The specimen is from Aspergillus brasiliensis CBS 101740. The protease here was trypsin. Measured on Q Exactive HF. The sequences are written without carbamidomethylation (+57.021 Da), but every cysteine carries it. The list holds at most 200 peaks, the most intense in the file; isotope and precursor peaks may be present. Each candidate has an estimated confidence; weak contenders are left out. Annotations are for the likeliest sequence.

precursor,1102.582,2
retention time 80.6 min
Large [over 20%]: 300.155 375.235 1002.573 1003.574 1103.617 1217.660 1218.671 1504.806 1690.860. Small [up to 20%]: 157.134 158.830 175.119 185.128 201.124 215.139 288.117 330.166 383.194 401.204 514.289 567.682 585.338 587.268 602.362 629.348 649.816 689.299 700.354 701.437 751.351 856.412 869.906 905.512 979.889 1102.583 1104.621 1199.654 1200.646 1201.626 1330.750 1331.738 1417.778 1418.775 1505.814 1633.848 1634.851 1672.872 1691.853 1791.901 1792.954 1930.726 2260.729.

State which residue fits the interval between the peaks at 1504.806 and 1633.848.
The step is 129.042; glutamate (E) has residue mass 129.043 and matches it.

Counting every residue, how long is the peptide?
Residues: 21.

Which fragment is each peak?
m/z 175.119: y1 +R
m/z 375.235: y3 +SL
m/z 602.362: y5 +NI
m/z 701.437: y6 +V
m/z 905.512: y8 +GF
m/z 1002.573: y9 +P
m/z 1217.660: y11 +NT
m/z 1330.750: y12 +L
m/z 1417.778: y13 +S
m/z 1504.806: y14 +S
m/z 1633.848: y15 +E
m/z 1690.860: y16 +G
m/z 1791.901: y17 +T
m/z 185.128: b2 +AL
m/z 300.155: b3 +D
m/z 514.289: b5 +IT
m/z 700.354: b7 +GE
m/z 585.338: y5-NH3
m/z 1199.654: y11-H2O
m/z 1200.646: y11-NH3
m/z 1672.872: y16-H2O
m/z 856.412: b9-H2O
m/z 157.134: a2
m/z 1102.583: parent^2
m/z 201.124: int. SL
m/z 215.139: int. IT
m/z 288.117: int. TGE
m/z 330.166: int. DIT
m/z 401.204: int. ITGE
m/z 1003.574: y9+i
m/z 1218.671: y11+i
m/z 1418.775: y13+i
m/z 1505.814: y14+i
m/z 1634.851: y15+i
m/z 1691.853: y16+i

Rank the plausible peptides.
* ALDITGESSLNTPGFVNISLR [very high]

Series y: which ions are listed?
y1, y3, y5, y6, y8, y9, y11, y12, y13, y14, y15, y16 and y17.

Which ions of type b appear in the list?
b2, b3, b5 and b7.

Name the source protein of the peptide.
aldehyde dehydrogenase (NAD(+)) (ASPBRDRAFT_33923, A0A1L9U790), residues 128 to 148.

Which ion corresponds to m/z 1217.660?
That's y11 at m/z 1217.660, in other words the last 11 residues (NTPGFVNISLR), charge 1+.